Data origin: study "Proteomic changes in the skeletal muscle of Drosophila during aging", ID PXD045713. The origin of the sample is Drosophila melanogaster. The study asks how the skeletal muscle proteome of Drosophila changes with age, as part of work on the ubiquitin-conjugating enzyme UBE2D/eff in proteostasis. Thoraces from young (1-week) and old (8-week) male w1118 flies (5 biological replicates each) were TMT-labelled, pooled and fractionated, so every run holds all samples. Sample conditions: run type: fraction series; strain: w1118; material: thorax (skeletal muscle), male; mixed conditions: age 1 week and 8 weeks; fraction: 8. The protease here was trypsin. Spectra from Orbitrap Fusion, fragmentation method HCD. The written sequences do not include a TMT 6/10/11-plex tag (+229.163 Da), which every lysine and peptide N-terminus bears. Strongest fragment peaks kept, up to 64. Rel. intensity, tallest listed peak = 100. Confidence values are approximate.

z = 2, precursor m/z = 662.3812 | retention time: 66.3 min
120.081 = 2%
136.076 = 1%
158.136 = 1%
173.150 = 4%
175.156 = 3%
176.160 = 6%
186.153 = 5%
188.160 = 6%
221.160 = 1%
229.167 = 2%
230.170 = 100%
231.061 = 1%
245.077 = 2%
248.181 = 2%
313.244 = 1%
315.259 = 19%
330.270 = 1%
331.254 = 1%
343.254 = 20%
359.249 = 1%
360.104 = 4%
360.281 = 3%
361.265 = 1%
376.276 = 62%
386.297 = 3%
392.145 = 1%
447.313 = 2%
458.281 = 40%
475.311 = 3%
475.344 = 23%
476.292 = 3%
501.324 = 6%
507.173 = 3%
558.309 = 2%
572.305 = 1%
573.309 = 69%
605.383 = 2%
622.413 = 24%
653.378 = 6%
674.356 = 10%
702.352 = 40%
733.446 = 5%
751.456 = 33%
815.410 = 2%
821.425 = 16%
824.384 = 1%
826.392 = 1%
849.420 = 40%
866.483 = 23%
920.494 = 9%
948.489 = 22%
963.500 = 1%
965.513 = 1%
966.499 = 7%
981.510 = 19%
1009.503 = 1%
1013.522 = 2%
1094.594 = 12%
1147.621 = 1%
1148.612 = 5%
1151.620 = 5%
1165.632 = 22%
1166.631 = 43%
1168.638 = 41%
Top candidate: LDDEFVK
Posterior probability: 99%
Formula: C55[13C]8H100N10[15N]2O18; Mass error: -0.7 ppm; Matched intensity: 75%; Cleavages seen: 6 of 6; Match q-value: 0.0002; Protein: Eukaryotic translation initiation factor 3 subunit C (eIF3c, A1ZAX1); Residues: 428-434; Observed mass: 1322.748 Da; Order not shown by the fragments: none
Marked peaks: 120.081 immonium F | 230.170 tag ion | 231.061 internal-DD | 245.077 internal-DE | 315.259 a1 | 343.254 b1 | 359.249 y1-NH3 | 360.104 internal-DDE | 376.276 y1 | 392.145 internal-DEF | 458.281 b2 | 475.344 y2 | 507.173 internal-DDEF | 573.309 b3 | 605.383 y3-NH3 | 622.413 y3 | 653.378 precursor-H2O²⁺ | 674.356 a4 | 702.352 b4 | 733.446 y4-H2O | 751.456 y4 | 821.425 a5 | 849.420 b5 | 866.483 y5 | 920.494 a6 | 948.489 b6 | 963.500 y6-H2O | 981.510 y6